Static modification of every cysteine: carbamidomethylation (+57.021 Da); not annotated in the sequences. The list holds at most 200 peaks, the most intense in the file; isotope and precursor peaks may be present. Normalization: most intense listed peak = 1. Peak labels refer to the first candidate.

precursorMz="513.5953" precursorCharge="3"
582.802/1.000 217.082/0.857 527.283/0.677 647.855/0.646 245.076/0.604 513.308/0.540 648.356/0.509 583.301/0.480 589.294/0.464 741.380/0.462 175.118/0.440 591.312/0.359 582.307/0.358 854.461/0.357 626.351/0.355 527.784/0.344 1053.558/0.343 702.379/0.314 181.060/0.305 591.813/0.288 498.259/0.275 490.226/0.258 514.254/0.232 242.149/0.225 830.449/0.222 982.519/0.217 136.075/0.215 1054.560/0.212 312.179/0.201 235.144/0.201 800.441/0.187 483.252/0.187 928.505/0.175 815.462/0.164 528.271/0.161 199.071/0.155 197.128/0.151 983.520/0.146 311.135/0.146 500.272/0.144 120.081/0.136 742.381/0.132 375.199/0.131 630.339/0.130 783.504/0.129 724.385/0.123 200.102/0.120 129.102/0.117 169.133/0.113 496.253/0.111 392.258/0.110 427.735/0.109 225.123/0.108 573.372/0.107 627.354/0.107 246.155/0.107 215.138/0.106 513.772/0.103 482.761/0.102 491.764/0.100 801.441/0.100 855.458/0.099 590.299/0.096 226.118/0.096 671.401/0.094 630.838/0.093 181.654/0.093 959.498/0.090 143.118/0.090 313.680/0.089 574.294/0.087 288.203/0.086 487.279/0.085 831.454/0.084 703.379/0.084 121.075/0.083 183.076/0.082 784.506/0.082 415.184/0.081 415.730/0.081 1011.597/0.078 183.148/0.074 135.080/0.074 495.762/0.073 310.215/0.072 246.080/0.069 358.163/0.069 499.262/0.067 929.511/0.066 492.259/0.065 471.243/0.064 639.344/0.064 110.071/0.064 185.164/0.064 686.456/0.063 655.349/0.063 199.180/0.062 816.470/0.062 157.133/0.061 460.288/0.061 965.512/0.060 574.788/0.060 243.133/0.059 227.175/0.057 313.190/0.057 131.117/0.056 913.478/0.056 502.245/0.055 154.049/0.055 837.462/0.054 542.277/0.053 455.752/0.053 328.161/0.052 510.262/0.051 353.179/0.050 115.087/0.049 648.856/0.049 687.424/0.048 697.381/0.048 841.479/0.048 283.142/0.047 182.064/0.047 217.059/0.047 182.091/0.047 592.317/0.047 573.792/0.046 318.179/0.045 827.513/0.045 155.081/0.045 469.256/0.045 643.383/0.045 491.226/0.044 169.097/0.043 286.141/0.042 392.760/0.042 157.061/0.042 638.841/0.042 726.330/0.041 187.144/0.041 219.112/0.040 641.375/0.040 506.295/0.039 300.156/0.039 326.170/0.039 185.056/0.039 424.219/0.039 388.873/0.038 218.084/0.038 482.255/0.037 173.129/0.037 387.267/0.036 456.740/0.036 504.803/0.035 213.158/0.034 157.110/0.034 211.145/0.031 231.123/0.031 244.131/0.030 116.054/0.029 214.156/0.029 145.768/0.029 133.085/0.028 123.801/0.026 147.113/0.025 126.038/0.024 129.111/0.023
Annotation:
| m/z | ion |
|---|---|
| 175.118 | y(1) |
| 312.179 | y(2) |
| 498.259 | y(3) |
| 626.351 | y(4) |
| 313.680 | y(4)^2+ |
| 741.380 | y(5) |
| 854.461 | y(6) |
| 427.735 | y(6)^2+ |
| 982.519 | y(7) |
| 491.764 | y(7)^2+ |
| 1053.558 | y(8) |
| 527.283 | y(8)^2+ |
| 591.312 | y(9)^2+ |
| 647.855 | y(10)^2+ |
| 245.076 | b(2) |
| 358.163 | b(3) |
| 157.110 | y(1)-H2O |
| 482.761 | y(7)-H2O^2+ |
| 483.252 | y(7)-NH3^2+ |
| 582.307 | y(9)-H2O^2+ |
| 582.802 | y(9)-NH3^2+ |
| 639.344 | y(10)-NH3^2+ |
| 217.082 | a(2) |
| 200.102 | internal QA |
| 214.156 | internal LQ-CO |
| 215.138 | internal EL-CO |
| 225.123 | internal EL-H2O |
| 242.149 | internal LQ |
| 243.133 | internal EL |
| 244.131 | internal DK |
| 313.190 | internal LQA |
| 328.161 | internal QAQ |
| 110.071 | H immonium |
| 218.084 | a(2) isotope |
| 246.080 | b(2) isotope |
| 499.262 | y(3) isotope |
| 527.784 | y(8)^2+ isotope |
| 583.301 | y(9)-NH3^2+ isotope |
| 591.813 | y(9)^2+ isotope |
| 592.317 | y(9)^2+ 2nd isotope |
| 627.354 | y(4) isotope |
| 648.356 | y(10)^2+ isotope |
| 648.856 | y(10)^2+ 2nd isotope |
| 742.381 | y(5) isotope |
| 855.458 | y(6) isotope |
| 983.520 | y(7) isotope |
| 1054.560 | y(8) isotope |
Assignment: DELQAQIDKWHR
Probability correct: 99%
Other contenders: none in contention
Theoretical neutral mass: 1537.7637 Da
Precursor error: +0.2 ppm
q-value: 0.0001
Species: Mycobacterium tuberculosis
Observed mass: 1537.764 Da

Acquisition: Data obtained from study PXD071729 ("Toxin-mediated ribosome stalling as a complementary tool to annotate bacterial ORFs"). The material is from Mycobacterium tuberculosis H37Rv. The proteins had been digested by trypsin. Source instrument: Orbitrap Eclipse.